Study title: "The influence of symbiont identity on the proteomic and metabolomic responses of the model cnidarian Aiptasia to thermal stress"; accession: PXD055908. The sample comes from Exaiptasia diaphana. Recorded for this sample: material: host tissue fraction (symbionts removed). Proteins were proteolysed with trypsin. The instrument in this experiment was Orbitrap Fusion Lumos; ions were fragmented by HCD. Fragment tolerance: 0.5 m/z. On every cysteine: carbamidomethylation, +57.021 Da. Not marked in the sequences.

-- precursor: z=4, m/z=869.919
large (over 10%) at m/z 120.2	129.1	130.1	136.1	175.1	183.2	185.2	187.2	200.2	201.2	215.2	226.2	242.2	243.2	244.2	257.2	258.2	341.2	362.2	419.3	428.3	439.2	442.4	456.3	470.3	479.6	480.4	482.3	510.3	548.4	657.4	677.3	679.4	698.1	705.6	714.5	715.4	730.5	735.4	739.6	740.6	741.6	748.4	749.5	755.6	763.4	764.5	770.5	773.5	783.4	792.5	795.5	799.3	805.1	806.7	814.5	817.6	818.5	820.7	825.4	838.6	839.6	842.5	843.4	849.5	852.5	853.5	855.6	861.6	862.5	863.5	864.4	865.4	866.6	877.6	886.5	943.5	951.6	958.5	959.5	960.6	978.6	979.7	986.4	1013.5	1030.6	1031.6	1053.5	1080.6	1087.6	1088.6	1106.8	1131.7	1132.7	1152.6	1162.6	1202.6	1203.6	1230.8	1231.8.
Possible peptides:
1) ITIEEALAHPYLEQYYDPQDEPIAEEPFR (99%)
PTMs: none | Formula: C159H230N36O52 | Monoisotopic mass: 3475.6460 Da | Intensity explained: 34% | Backbone bonds with an ion: 16 of 28 | Protein: Mitogen-activated protein kinase (A0A913XSQ5) | Protein positions: 299-327 | Neutral mass: 3475.647 Da
Peak labels:
m/z 175.1: y1
m/z 419.3: y3
m/z 548.4: y4
m/z 677.3: y5
m/z 748.4: y6
m/z 861.6: y7
m/z 958.5: y8
m/z 1087.6: y9
m/z 1202.6: y10
m/z 714.5: y12(2+)
m/z 215.2: b2
m/z 657.4: b6
m/z 770.5: b7
m/z 978.6: b9
m/z 805.1: b14(2+)
m/z 886.5: b15(2+)
m/z 187.2: a2
m/z 120.2: immonium F
m/z 136.1: immonium Y
m/z 749.5: y6+i
m/z 862.5: y7+i
m/z 959.5: y8+i
m/z 1088.6: y9+i
m/z 1203.6: y10+i